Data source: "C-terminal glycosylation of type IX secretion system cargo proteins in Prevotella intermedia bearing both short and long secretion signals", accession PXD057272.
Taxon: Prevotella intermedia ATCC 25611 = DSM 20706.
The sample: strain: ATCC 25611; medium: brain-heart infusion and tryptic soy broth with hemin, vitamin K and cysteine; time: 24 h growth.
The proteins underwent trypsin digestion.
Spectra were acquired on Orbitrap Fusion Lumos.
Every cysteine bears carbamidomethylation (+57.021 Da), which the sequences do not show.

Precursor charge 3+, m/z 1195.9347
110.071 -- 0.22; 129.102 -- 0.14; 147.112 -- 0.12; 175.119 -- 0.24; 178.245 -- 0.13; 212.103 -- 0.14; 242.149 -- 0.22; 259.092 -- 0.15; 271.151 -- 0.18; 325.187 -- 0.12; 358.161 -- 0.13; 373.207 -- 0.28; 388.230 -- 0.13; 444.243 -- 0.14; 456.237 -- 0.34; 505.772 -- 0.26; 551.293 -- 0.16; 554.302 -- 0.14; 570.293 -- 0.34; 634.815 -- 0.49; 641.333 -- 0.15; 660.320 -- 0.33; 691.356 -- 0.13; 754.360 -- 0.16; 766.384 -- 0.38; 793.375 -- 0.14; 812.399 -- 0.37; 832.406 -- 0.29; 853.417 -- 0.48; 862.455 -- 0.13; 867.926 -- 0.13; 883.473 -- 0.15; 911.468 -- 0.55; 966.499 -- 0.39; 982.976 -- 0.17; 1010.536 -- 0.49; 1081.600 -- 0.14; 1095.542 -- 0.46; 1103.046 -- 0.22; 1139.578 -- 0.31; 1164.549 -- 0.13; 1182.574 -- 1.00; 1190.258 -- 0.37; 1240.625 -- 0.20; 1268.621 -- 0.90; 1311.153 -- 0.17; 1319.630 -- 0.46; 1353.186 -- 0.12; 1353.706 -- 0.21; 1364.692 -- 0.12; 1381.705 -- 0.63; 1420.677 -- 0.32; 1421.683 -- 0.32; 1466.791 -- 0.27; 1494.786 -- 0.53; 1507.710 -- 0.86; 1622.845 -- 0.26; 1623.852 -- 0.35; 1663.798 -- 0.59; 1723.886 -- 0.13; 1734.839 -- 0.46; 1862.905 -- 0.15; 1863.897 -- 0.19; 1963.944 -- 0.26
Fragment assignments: 175.119 (y1+); 388.230 (y3+); 551.293 (y4+); 766.384 (y6+); 853.417 (y7+); 966.499 (y8+); 1095.542 (y9+); 1182.574 (y10+); 1319.630 (y11+); 660.320 (y11++); 1420.677 (y12+); 1507.710 (y13+); 754.360 (y13++); 1663.798 (y15+); 832.406 (y15++); 1734.839 (y16+); 867.926 (y16++); 1862.905 (y17+); 1963.944 (y18+); 1103.046 (y20++); 271.151 (b2+); 554.302 (b5+); 641.333 (b6+); 812.399 (b8+); 911.468 (b9+); 456.237 (b9++); 1010.536 (b10+); 505.772 (b10++); 1139.578 (b11+); 570.293 (b11++); 1268.621 (b12+); 634.815 (b12++); 1381.705 (b13+); 691.356 (b13++); 1494.786 (b14+); 1622.845 (b15+); 1723.886 (b16+); 862.455 (b16++); 883.473 (a9+); 1240.625 (a12+); 1353.706 (a13+); 1466.791 (a14+); 1190.258 (precursor-NH3+++); 212.103 (internal NP); 242.149 (internal LQ); 259.092 (internal EE); 358.161 (internal VEE); 110.071 (imm(H)); 1421.683 (y12+ 13C); 1623.852 (b15+ 13C); 1863.897 (y17+ 13C)
Plausible peptides: {"RNPSVSGNVVEEILQTQAGVSTHSELSSQYNVR": "firm, 99%"}
Modifications: none | Theoretical neutral mass: 3584.7819 Da | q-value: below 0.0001 | Neutral mass: 3584.782 Da